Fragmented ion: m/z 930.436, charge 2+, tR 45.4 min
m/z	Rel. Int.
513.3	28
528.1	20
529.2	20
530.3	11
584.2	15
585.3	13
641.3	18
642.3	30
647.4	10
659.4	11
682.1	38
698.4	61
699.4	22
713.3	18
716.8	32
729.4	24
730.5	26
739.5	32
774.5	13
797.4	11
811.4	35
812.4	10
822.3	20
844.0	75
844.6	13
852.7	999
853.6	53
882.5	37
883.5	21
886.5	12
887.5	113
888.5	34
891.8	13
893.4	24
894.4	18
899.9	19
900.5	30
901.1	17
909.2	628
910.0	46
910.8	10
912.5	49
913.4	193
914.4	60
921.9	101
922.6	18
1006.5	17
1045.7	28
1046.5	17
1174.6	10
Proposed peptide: (carb)-IPEDTSEYAINASNHR
Confidence: probable
Also possible: n/a
Modifications: carbamylation on the N-terminus
Chemical formula: C77H118N24O30
Calculated monoisotopic mass: 1858.8446 Da
Intensity explained: 42%
Species: Acidithiobacillus caldus
Observed mass: 1858.857 Da
Peak identities: {"513.3": "y4", "698.4": "y6", "811.4": "y7", "882.5": "y8", "1045.7": "y9", "682.1": "y12^2", "739.5": "y13^2", "852.7": "y15^2", "699.4": "y6 13C", "812.4": "y7 13C", "883.5": "y8 13C", "1046.5": "y9 13C"}

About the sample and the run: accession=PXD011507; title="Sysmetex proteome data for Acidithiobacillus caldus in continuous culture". Species sampled: Acidithiobacillus caldus. The sample: strain: DSM 8584; genome: GCF_000175575.2; setting: axenic continuous culture, 38 °C; medium: Mackintosh basal salt medium with 5 mM potassium tetrathionate, pH 2.0. The peptides come from proteins digested with trypsin. Acquisition: CID on LTQ Orbitrap Elite. Low-resolution MS/MS; allow 0.5 m/z on fragment masses.